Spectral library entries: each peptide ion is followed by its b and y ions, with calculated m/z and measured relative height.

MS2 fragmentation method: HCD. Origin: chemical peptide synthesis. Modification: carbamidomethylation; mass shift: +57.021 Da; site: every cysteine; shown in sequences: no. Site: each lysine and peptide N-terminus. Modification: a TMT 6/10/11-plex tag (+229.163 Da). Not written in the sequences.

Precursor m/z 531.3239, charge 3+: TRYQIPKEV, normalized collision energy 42
118.0863 4 y_1
244.1631 18 b_2(2+)
325.6948 6 b_3(2+)
331.2179 4 b_1
351.2234 5 y_4(2+)
389.7241 33 b_4(2+)
446.2661 11 b_5(2+)
487.3190 7 b_2
494.7925 7 b_6(2+)
604.3867 19 y_3
631.3770 4 y_8(2+)
650.3823 28 b_3
701.4395 100 y_4
778.4409 17 b_4
814.5236 7 y_5
891.5250 14 b_5
988.5778 3 b_6
1105.6455 3 y_7

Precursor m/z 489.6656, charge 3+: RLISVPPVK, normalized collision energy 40
193.6393 10 b_1(2+)
250.1813 4 b_2(2+)
286.7021 35 y_3(2+)
306.7234 4 b_3(2+)
335.2285 33 y_4(2+)
350.2394 35 b_4(2+)
376.2757 62 y_1
384.7627 2 y_5(2+)
386.2713 25 b_1
399.7736 8 b_5(2+)
448.3000 14 b_6(2+)
475.3441 36 y_2
496.8264 3 b_7(2+)
499.3554 4 b_2
572.3969 100 y_3
612.4395 5 b_3
669.4497 38 y_4
699.4715 29 b_4
768.5181 3 y_5
798.5399 14 b_5

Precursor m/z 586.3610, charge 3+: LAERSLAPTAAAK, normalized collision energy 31
343.2543 30 b_1
350.2212 50 b_4(2+)
376.2757 60 y_1
393.7372 30 b_5(2+)
394.2474 100 y_6(2+)
414.2914 10 b_2
447.3128 90 y_2
450.2792 20 b_6(2+)
485.7978 100 b_7(2+)
486.3080 50 y_8(2+)
518.3500 100 y_3
534.3242 30 b_8(2+)
543.3340 30 b_3
584.8480 60 b_9(2+)
589.3871 90 y_4
607.8746 40 y_10(2+)
620.3666 70 b_10(2+)
655.8851 60 b_11(2+)
672.3959 10 y_11(2+)
690.4348 50 y_5
691.4037 30 b_12(2+)
707.9144 60 y_12(2+)
787.4875 100 y_6
858.5247 20 y_7
970.5883 30 b_7
971.6087 30 y_8
1058.6407 10 y_9

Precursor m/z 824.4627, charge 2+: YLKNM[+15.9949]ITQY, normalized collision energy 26
310.1397 6 y_2
393.2336 14 b_1
411.1874 7 y_3
489.3128 6 b_4(2+)
506.3176 8 b_2
562.8306 18 b_5(2+)
619.3726 44 b_6(2+)
669.8964 59 b_7(2+)
733.9257 100 b_8(2+)
785.3498 1 y_6
863.5755 7 b_3
977.6184 4 b_4
1142.6077 6 y_7
1237.7379 7 b_6
1255.6918 6 y_8
1338.7855 6 b_7

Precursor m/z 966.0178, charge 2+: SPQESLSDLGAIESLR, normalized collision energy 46
175.1190 100 y_1
288.2030 18 y_2
317.2022 69 b_1
375.2350 41 y_3
504.2776 10 y_4
542.3136 22 b_3
617.3617 5 y_5
671.3562 31 b_4
688.3988 5 y_6
745.4203 12 y_7
758.3882 27 b_5
759.3939 6 y_14(2+)
858.5043 68 y_8
871.4723 5 b_6
958.5043 6 b_7
973.5313 8 y_9
1060.5634 6 y_10
1073.5312 23 b_8
1243.6367 6 b_10
1260.6794 6 y_12
1614.8334 4 y_15

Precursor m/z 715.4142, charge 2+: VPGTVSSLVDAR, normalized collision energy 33
175.1190 8 y_1
246.1561 87 y_2
329.2386 100 b_1
361.1830 2 y_3
483.3128 1 b_3
551.2986 5 y_11(2+)
584.3605 3 b_4
660.3675 1 y_6
683.4290 3 b_5
747.3995 4 y_7
770.4610 1 b_6
846.4680 2 y_8
970.5771 2 b_8
1004.5371 2 y_10
1069.6455 1 b_9
1101.5898 53 y_11
1184.6724 11 b_10
1255.7096 1 b_11

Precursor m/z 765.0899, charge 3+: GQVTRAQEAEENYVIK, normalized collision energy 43
287.1917 36 b_1
376.2757 80 y_1
386.2374 8 b_5(2+)
415.2502 100 b_2
421.7559 3 b_6(2+)
485.7852 5 b_7(2+)
489.3598 41 y_2
514.3187 78 b_3
550.3065 16 b_8(2+)
585.8251 6 b_9(2+)
615.3663 36 b_4
650.3464 28 b_10(2+)
714.8677 16 b_11(2+)
751.4915 4 y_4
771.4675 7 b_5
771.8891 20 b_12(2+)
842.5046 13 b_6
1099.6057 8 b_8
1428.7280 5 b_11
1542.7710 4 b_12

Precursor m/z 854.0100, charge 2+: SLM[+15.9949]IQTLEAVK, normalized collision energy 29
317.2022 26 b_1
376.2757 100 y_1
430.2863 30 b_2
475.3441 45 y_2
546.3813 63 y_3
577.3217 29 b_3
675.4238 48 y_4
690.4058 31 b_4
788.5079 28 y_5
818.4644 28 b_5
889.5556 39 y_6
919.5120 20 b_6
1017.6142 46 y_7
1032.5961 17 b_7
1130.6982 27 y_8
1161.6387 36 b_8
1232.6758 24 b_9
1277.7336 17 y_9
1331.7443 40 b_10
1390.8177 5 y_10

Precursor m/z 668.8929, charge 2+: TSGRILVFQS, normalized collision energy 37
106.0499 7 y_1
234.1084 26 y_2
331.2179 24 b_1
372.7319 16 b_5(2+)
381.1768 14 y_3
418.2499 12 b_2
429.2740 53 b_6(2+)
475.2714 8 b_3
478.8082 69 b_7(2+)
552.3423 69 b_8(2+)
616.3716 100 b_9(2+)
631.3725 12 b_4
744.4565 5 b_5
857.5406 15 b_6
919.5359 12 y_8
956.6090 23 b_7
1006.5680 24 y_9
1103.6775 15 b_8